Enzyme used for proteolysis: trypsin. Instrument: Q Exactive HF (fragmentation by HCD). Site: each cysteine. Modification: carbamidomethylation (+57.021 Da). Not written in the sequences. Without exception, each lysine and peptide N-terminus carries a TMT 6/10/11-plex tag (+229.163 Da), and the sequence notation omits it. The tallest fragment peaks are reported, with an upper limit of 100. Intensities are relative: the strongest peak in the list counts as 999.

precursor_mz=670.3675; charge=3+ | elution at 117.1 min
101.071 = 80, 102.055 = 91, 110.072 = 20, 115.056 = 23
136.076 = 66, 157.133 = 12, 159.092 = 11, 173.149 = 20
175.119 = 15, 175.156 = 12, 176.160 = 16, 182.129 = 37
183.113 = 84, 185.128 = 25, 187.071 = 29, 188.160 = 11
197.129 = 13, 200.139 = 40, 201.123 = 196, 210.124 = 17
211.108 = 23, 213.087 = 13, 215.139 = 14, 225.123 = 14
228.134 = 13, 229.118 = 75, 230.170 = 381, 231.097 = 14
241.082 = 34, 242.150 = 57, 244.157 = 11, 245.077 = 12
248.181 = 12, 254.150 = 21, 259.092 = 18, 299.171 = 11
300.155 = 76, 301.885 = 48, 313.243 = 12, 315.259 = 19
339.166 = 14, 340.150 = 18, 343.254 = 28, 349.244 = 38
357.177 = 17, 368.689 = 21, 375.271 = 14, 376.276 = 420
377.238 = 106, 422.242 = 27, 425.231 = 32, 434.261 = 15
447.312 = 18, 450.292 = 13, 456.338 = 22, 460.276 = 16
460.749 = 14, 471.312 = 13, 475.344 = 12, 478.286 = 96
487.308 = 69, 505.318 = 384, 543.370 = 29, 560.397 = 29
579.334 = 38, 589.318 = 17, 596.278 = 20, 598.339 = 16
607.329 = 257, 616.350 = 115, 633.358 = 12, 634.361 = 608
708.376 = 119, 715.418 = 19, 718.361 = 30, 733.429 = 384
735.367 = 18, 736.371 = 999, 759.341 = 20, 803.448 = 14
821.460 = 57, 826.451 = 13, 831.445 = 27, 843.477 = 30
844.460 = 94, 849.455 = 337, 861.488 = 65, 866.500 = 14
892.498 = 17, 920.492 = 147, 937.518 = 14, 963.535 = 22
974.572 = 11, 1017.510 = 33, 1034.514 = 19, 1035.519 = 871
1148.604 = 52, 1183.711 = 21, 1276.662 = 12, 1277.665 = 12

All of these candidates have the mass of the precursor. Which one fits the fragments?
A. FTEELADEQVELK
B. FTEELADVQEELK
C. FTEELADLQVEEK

Choice C, FTEELADLQVEEK. Number of matched b and y ions: 9 for A, 9 for B and 15 for C.

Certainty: 99%
Labelled peaks: 736.371 [b4]; 1035.519 [b7]; 634.361 [y3]; 376.276 [y1]; 505.318 [y2]; 733.429 [y4]; 230.170 [intact tag]; 849.455 [b5]; 607.329 [b3]; 201.123 [internal DL-CO]; 920.492 [b6]; 708.376 [a4]; 616.350 [y3-H2O]; 377.238 [b1]; 478.286 [b2]; 844.460 [y5-NH3]; 102.055 [immonium E]; 101.071 [immonium Q]; 300.155 [internal LAD]; 229.118 [internal DL]; 487.308 [y2-H2O]; 861.488 [y5]; 242.150 [internal LQ]; 821.460 [a5]; 1148.604 [b8]; 200.139 [internal QV-CO]; 349.244 [a1]; 579.334 [a3]; 241.082 [internal EE-H2O]; 1017.510 [b7-H2O]; 843.477 [y5-H2O]; 718.361 [b4-H2O]; 187.071 [internal AD]; 422.242 [y5-H2O^2]; 831.445 [b5-H2O]; 185.128 [internal LA]; 715.418 [y4-H2O]; 259.092 [internal EE]; 589.318 [b3-H2O]; 357.177 [internal DLQ]; 892.498 [a6]; 460.276 [b2-H2O]; 231.097 [internal TE]; 450.292 [a2]; 228.134 [internal QV]; 213.087 [internal TE-H2O]; 1277.665 [b9 13C]; 157.133 [internal LA-CO]; 1276.662 [b9]; 244.157 [y2-H2O^2]; 974.572 [y6]